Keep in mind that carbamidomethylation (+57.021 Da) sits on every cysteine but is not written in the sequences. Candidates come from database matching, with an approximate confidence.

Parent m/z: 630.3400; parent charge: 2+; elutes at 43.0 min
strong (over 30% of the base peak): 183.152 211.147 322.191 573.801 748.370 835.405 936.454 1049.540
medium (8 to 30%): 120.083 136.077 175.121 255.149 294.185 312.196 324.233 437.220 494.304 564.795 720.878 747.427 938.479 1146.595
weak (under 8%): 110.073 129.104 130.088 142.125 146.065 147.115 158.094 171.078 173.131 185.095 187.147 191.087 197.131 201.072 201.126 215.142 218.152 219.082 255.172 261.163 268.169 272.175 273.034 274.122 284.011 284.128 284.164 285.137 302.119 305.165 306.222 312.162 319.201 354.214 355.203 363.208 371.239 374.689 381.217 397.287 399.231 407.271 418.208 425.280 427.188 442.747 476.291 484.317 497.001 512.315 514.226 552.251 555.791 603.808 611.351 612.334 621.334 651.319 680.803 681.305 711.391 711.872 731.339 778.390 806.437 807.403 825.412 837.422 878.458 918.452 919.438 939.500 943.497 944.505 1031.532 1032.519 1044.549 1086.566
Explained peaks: 120.083 [Imm-F], 158.094 [y1-NH3], 175.121 [y1], 183.152 [a2], 185.095 [SP internal], 187.147 [LT-CO internal], 197.131 [PV internal], 211.147 [b2], 215.142 [LT internal], 284.164 [SPV internal], 294.185 [PLT-H2O internal], 305.165 [y2-NH3], 306.222 [b3-H2O], 312.162 [PVD internal], 312.196 [PLT internal], 322.191 [y2], 324.233 [b3], 374.689 [y6++], 397.287 [a4], 399.231 [PLTS internal], 407.271 [b4-H2O], 418.208 [y7++], 425.280 [b4], 427.188 [PVDD internal], 437.220 [y3], 484.317 [a5], 494.304 [b5-H2O], 512.315 [b5], 552.251 [y4], 564.795 [y10-H2O++], 573.801 [y10++], 621.334 [precursor-H2O++], 651.319 [y5], 731.339 [y6-NH3], 748.370 [y6], 835.405 [y7], 918.452 [y8-H2O], 936.454 [y8], 1031.532 [y9-H2O], 1032.519 [y9-NH3], 1049.540 [y9], 1146.595 [y10]
Likeliest peptide: LPLTSPVDDFR, 99%
Elemental formula: C57H90N14O18
Monoisotopic mass: 1258.6558 Da
Intensity explained: 78%
Bonds covered: 10 of 10
Protein's organism: Homo sapiens
Precursor neutral mass: 1258.665 Da

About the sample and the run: Material from Homo sapiens was analysed. MS2 fragmentation method: HCD.